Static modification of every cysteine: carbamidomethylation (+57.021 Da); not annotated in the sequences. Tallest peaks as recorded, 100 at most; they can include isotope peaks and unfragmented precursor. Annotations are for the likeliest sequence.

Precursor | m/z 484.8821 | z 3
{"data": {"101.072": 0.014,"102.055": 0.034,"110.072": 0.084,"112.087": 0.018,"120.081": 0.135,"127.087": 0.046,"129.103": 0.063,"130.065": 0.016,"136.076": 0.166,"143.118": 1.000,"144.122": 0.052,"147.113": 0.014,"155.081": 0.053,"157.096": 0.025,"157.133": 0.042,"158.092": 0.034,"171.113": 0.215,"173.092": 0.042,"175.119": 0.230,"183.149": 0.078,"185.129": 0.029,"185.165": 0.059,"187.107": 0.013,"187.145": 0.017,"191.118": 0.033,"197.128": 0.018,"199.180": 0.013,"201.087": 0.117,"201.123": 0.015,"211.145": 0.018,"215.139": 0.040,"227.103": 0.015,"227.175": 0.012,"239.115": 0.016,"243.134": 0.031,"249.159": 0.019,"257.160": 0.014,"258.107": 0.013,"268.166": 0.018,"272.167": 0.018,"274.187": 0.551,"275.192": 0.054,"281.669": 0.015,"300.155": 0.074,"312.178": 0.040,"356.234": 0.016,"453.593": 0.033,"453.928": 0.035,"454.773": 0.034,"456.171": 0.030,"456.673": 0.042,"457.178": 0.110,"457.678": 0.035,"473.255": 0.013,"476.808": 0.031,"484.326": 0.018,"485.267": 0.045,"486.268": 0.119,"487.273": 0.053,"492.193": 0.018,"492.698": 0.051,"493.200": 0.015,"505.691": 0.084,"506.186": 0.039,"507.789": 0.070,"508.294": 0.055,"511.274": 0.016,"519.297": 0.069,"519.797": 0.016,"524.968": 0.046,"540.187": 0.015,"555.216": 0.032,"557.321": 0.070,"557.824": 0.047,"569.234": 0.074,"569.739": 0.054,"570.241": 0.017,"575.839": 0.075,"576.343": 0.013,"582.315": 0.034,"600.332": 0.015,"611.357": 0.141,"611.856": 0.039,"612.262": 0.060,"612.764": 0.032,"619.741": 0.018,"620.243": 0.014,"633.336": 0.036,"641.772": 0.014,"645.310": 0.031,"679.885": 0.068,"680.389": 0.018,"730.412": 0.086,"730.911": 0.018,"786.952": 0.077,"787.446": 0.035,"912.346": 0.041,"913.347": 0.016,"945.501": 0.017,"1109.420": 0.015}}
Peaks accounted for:
a2 143.118
y2 274.187
y1 175.119
b2 171.113
Imm-F 120.081
int(AE) 201.087
int(VAE) 300.155
y2 isotope 275.192
a2 isotope 144.122
y7++ 456.673
int(AE-CO) 173.092
y7 912.346
y5 633.336
Imm-E 102.055
y1-NH3 158.092
Imm-R-NH3 112.087
int(VAP) 268.166
y8++ 492.193
y7 isotope 913.347
y2-NH3 257.160
y11++ 641.772
Top candidate: AVAEVAPEFPDVR + an iron(III) ion in place of three protons (+52.911 Da) (site open) (probable, 90%)
Organism: Frankia alni

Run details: organism=Frankia alni ACN14a. Conditions of this sample: strain: ACN14a. The peptides result from digestion with trypsin. The peptides were measured on Q Exactive.